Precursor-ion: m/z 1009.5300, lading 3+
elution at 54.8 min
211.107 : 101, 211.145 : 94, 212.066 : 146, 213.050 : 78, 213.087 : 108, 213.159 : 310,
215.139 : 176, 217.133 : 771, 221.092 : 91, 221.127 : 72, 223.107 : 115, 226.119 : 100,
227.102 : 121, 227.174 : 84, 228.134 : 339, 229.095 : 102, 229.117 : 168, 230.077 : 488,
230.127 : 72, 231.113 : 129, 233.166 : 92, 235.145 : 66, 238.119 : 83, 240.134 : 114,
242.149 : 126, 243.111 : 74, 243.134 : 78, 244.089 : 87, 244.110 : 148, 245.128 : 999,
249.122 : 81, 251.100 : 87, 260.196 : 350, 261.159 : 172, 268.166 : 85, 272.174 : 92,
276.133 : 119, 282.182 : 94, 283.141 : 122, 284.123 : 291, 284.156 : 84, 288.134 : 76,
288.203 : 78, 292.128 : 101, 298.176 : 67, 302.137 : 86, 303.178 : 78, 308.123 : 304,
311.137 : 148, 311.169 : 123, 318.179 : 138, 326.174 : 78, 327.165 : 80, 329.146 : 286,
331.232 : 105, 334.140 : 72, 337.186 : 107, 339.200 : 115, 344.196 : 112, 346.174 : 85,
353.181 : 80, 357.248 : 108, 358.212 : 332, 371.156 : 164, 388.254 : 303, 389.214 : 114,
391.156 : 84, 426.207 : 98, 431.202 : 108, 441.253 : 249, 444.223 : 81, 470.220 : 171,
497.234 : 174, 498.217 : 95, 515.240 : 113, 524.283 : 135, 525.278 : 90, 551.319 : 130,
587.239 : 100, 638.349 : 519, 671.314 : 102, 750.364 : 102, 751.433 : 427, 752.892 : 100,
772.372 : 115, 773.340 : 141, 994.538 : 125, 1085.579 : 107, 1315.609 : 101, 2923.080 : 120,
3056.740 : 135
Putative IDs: {"SVDNVQFLPFLTTEVNNLGWLSYGALK at M+1": 0.90}
Elemental formula: C141H213N33O41
Monoisotopic mass: 3024.5597 Da
Matched intensity: 31%
Cleavages seen: 9 of 26
Organism: Homo sapiens
Neutral mass: 3025.568 Da (M+1 peak)
Annotation:
242.149 internal GAL
260.196 y2+
284.123 b3-H2O+
292.128 internal YGA
302.137 b3+
308.123 internal SYG
311.169 y6-NH3++
329.146 internal VDN
331.232 y3+
358.212 internal FLP
388.254 y4+
389.214 internal QFL
444.223 internal GWLS
497.234 b5-H2O+
498.217 b5-NH3+
515.240 b5+
551.319 y5+
638.349 y6+
751.433 y7+
772.372 b7-H2O+
773.340 b7-NH3+
994.538 y9+

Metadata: Organism(s): Homo sapiens. The sample: material: urinary exosomes. Cleaved with trypsin. Fragmentation type: HCD.